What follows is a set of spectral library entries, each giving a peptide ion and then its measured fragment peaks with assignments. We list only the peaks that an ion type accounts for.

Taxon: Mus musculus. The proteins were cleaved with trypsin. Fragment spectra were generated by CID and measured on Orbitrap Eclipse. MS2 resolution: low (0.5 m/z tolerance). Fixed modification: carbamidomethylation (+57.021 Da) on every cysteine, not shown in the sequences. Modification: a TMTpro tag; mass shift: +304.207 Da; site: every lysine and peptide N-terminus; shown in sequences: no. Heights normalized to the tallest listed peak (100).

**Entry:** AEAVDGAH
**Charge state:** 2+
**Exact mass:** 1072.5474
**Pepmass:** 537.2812
m/z (Th) | Intensity | Ion
----- | ----- | -----
156.09 | 10.5 | y1
227.26 | 2.1 | y2
284.17 | 15.9 | y3
399.25 | 5.0 | y4
488.29 | 3.0 | b2-NH3
528.28 | 36.4 | precursor-H2O^2
569.31 | 4.3 | y6
576.33 | 7.1 | b3
675.45 | 11.0 | b4
790.48 | 44.8 | b5
847.53 | 11.1 | b6
890.43 | 5.2 | a7
918.48 | 100.0 | b7
919.50 | 5.9 | b7 13C
END
Confidence in the match: 99%

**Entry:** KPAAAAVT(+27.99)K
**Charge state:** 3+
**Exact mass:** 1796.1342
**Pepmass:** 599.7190
m/z (Th) | Intensity | Ion
----- | ----- | -----
369.43 | 29.0 | b1^2
451.35 | 9.9 | y1
453.44 | 8.9 | b3^2
488.78 | 7.7 | b4^2
524.44 | 17.0 | b5^2
531.04 | 4.8 | y8^2
559.93 | 35.6 | b6^2
562.35 | 11.3 | y2-H2O
563.54 | 2.9 | y2-H2O 13C
609.36 | 6.7 | b7^2
679.34 | 5.6 | y3
737.63 | 5.6 | b1
750.41 | 6.9 | y4
821.46 | 100.0 | y5
1043.58 | 4.0 | y8-NH3
1060.64 | 15.8 | y8
1061.67 | 5.4 | y8 13C
END
Confidence in the match: 90%